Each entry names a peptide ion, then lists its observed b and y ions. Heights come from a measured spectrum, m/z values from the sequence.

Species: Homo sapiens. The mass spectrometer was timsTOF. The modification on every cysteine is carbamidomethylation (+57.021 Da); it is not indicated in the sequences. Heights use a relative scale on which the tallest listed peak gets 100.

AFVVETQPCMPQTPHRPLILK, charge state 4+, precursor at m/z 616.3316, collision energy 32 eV
<peaks>
mz[795.934]=100.0 "y13^2"
mz[844.460]=97.3 "y14^2"
mz[537.843]=90.1 "y9^2"
mz[650.398]=86.5 "y11^2"
mz[417.250]=66.7 "b4"
mz[583.418]=52.2 "y5"
mz[1299.790]=48.7 "y11"
mz[373.281]=46.9 "y3"
mz[318.181]=42.3 "b3"
mz[973.631]=41.4 "y8"
mz[601.872]=37.8 "y10^2"
</peaks>

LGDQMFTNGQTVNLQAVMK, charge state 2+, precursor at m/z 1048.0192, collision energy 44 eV
<peaks>
mz[414.198]=100.0 "b4"
mz[692.307]=58.7 "b6"
mz[1003.560]=56.0 "y9"
mz[803.444]=53.2 "y7"
mz[448.259]=47.7 "y4"
mz[689.401]=44.0 "y6"
mz[1403.731]=42.2 "y13"
mz[1092.478]=40.4 "b10"
</peaks>

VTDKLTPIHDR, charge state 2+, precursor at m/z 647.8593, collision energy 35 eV
<peaks>
mz[637.342]=100.0 "y5"
mz[738.389]=76.3 "y6"
mz[851.473]=71.7 "y7"
mz[658.377]=52.3 "b6"
mz[557.329]=36.3 "b5"
mz[444.245]=24.8 "b4"
mz[868.514]=21.0 "b8"
mz[290.146]=19.6 "y2"
mz[427.205]=19.4 "y3"
mz[201.123]=18.1 "b2"
mz[979.568]=17.9 "y8"
mz[1120.600]=16.5 "b10"
mz[1094.595]=15.8 "y9"
mz[1195.643]=15.8 "y10"
mz[316.150]=15.6 "b3"
mz[540.289]=11.2 "y4"
mz[1005.573]=9.4 "b9"
</peaks>

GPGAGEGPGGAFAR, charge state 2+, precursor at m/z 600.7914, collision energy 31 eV
<peaks>
mz[918.443]=100.0 "y10"
mz[732.379]=64.7 "y8"
mz[675.357]=62.7 "y7"
mz[283.140]=55.2 "b4"
mz[212.103]=53.2 "b3"
mz[989.480]=42.3 "y11"
mz[680.300]=34.3 "b9"
mz[340.162]=32.8 "b5"
mz[1046.501]=29.9 "y12"
mz[469.204]=28.9 "b6"
mz[808.358]=27.9 "b11"
mz[521.283]=23.9 "y5"
mz[526.226]=23.9 "b7"
mz[578.305]=23.9 "y6"
mz[393.224]=21.4 "y3"
mz[861.421]=19.4 "y9"
mz[737.321]=18.4 "b10"
</peaks>

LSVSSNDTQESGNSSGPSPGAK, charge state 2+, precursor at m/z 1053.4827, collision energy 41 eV
<peaks>
mz[958.459]=100.0 "y11"
mz[372.224]=93.8 "y4"
mz[1302.592]=86.7 "y14"
mz[588.299]=71.7 "b6"
mz[703.326]=67.2 "b7"
mz[1174.533]=66.4 "y13"
mz[804.373]=54.0 "b8"
mz[700.362]=51.3 "y8"
mz[787.394]=47.8 "y9"
mz[1045.491]=47.8 "y12"
mz[1403.640]=44.2 "y15"
mz[1493.635]=44.2 "b15"
mz[932.432]=37.2 "b9"
mz[613.330]=27.4 "y7"
</peaks>